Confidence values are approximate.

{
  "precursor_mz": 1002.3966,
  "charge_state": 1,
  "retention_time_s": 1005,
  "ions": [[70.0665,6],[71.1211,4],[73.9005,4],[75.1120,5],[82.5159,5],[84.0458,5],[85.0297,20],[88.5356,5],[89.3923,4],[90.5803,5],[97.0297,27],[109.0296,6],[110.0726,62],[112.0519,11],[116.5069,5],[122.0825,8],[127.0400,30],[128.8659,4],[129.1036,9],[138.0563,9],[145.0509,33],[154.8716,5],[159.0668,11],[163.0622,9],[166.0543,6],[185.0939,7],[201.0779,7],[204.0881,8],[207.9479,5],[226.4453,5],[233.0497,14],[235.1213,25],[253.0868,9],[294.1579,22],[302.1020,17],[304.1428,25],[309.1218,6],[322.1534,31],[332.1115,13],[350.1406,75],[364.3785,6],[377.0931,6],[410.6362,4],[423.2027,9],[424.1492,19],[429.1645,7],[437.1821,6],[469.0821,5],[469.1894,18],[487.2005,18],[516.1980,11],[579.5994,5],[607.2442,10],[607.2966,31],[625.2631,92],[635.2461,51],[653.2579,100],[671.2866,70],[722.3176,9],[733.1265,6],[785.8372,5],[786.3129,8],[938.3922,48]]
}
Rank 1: SEDPSHPSM[Oxidation] - 99%
Calculated monoisotopic mass: 1001.3760 Da
Error: +13.3 ppm
Explained intensity: 67%
Cleavages seen: 7 of 8
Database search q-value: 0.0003
Protein's organism: Homo sapiens
Measured neutral mass: 1001.389 Da
Peaks accounted for: 653.2579 b6; 625.2631 a6; 350.1406 y3; 671.2866 y6; 110.0726 imm H; 635.2461 b6-18; 938.3922 precursor-64; 322.1534 int(PSH); 607.2966 y6-64; 304.1428 int(PSH-18); 235.1213 int(HP); 487.2005 y4; 469.1894 y4-18; 332.1115 b3; 516.1980 b5; 423.2027 y4-64; 722.3176 y7-64; 253.0868 y2; 786.3129 y7; 429.1645 b4; 185.0939 int(PS); 70.0665 imm P; 166.0543 y1; 437.1821 int(DPSH); 84.0458 imm E-18

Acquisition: Species: Homo sapiens. Sample details: strain: HAP1; material: cultured cells; extract: HLA class I immunopeptides (W6/32 immunoprecipitation). No protease step here; the peptides were measured undigested. The measurements used Q Exactive HF as the mass spectrometer and HCD for fragmentation.